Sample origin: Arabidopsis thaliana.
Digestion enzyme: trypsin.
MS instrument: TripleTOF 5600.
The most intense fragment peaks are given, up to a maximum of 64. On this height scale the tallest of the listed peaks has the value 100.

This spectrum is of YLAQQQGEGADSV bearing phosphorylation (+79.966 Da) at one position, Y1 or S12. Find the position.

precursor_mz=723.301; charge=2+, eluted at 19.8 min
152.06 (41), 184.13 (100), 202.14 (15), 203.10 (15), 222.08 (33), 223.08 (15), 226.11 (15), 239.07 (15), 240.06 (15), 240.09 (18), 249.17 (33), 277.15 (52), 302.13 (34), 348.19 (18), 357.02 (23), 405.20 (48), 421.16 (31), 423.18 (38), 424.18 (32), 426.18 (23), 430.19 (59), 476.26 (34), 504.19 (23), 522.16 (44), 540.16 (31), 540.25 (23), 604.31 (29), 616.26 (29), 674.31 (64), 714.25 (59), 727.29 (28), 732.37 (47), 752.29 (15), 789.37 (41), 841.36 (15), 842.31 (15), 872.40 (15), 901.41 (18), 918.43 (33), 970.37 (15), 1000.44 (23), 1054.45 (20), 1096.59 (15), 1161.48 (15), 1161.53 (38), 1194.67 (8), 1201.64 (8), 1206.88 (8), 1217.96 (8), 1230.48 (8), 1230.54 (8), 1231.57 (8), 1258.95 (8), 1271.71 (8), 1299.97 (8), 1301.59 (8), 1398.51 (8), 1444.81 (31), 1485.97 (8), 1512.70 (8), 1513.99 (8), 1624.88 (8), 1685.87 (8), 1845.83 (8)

The modification is placed on S12, which gives YLAQQQGEGADS(+79.97)V. A modification at S12 accounts for b2 at 277.15, y7 at 714.25 and b6 at 732.37, whereas one at Y1 does not.

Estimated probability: 0.99
Matched peaks: y7 at 714.25, y8 at 842.31, y9 at 970.37, b2 at 277.15, b3 at 348.19, b4 at 476.26, b5 at 604.31, b6 at 732.37, b7 at 789.37, b8 at 918.43, b11 at 1161.53, y3-H3PO4 at 302.13, y5-H3PO4 at 430.19, y7-H3PO4 at 616.26, y10-H3PO4 at 1000.44, b8-NH3 at 901.41, b12-H3PO4 at 1230.54, a2 at 249.17, prec-H3PO4++ at 674.31